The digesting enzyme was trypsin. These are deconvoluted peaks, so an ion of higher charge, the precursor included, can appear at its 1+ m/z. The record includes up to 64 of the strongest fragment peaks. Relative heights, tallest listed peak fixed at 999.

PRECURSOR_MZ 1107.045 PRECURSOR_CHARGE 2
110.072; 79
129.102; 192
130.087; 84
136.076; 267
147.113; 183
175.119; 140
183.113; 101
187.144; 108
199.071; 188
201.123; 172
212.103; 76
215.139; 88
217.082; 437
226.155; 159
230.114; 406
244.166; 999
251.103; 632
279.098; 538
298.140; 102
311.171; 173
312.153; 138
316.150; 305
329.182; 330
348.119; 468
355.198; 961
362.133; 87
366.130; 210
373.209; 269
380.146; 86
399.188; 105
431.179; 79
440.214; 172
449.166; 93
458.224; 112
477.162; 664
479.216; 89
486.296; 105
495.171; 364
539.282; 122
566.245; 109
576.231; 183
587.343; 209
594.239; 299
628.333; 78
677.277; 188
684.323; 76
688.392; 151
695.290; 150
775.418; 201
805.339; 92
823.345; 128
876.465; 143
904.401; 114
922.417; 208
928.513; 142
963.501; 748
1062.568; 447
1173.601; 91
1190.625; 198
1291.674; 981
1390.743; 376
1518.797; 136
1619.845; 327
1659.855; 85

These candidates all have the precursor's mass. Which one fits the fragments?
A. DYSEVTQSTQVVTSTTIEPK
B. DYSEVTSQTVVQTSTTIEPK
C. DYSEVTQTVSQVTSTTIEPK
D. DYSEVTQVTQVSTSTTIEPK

Best fit: D
A count of matched b and y ions gives 17 for A, 15 for B, 18 for C and 22 for D.

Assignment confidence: 99%
Peak identities: 129.102: y1-H2O, 130.087: y1-NH3, 136.076: immonium Y, 147.113: y1, 183.113: internal VT-H2O, 187.144: internal TI-CO, 199.071: internal SE-H2O, 201.123: internal VT, 212.103: internal TQ-H2O, 215.139: internal TI, 217.082: internal SE, 226.155: y2-H2O, 230.114: internal TQ, 244.166: y2, 251.103: a2, 279.098: b2, 298.140: internal SEV-H2O, 311.171: internal VTQ-H2O, 316.150: internal SEV, 329.182: internal VTQ, 348.119: b3-H2O, 355.198: y3-H2O, 362.133: internal YSE-H2O, 366.130: b3, 373.209: y3, 380.146: internal YSE, 458.224: internal EVTQ, 477.162: b4-H2O, 479.216: internal YSEV, 486.296: y4, 495.171: b4, 566.245: a5, 576.231: b5-H2O, 587.343: y5, 594.239: b5, 677.277: b6-H2O, 688.392: y6, 695.290: b6, 775.418: y7, 805.339: b7-H2O, 823.345: b7, 876.465: y8, 904.401: b8-H2O, 922.417: b8, 963.501: y9, 1062.568: y10, 1173.601: y11-NH3, 1190.625: y11, 1291.674: y12, 1390.743: y13, 1518.797: y14, 1619.845: y15